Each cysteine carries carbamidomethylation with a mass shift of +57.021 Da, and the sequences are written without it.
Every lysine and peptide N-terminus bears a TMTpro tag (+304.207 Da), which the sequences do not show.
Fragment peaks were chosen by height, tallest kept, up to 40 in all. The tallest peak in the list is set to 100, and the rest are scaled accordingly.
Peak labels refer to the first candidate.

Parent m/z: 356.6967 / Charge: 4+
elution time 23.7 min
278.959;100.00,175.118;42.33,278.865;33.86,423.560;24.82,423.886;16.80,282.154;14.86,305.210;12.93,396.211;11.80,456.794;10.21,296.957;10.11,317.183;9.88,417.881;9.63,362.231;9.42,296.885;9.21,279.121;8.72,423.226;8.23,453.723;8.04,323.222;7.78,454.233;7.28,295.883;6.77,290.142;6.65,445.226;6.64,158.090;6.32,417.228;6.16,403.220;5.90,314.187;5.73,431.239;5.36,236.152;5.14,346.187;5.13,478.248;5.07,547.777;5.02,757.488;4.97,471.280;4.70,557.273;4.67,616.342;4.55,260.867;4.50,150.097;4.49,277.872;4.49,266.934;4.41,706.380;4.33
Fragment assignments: y1-17 158.090; y1 175.118; y4^2 282.154; intact tag 305.210; y2-17 314.187; b3^2 317.183; b1 362.231; y6^2 396.211; b8^3 417.228; b5^2 431.239; y3-17 445.226; y7^2 453.723; b3-17 616.342
Sequence: GRDVETMRR (99%)
Modifications: only the fixed ones
Calculated mass: 1422.7686 Da
Explained intensity: 31%
Measured neutral mass: 1422.758 Da

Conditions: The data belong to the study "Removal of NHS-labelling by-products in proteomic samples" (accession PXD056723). Organisms in this study: Homo sapiens and Bos taurus. Experimental condition: strain: Expi293; material: cell line tryptic peptides; treatment: Tris quench. Digestion was done with trypsin. Fragmentation by HCD; spectra measured on Orbitrap Ascend.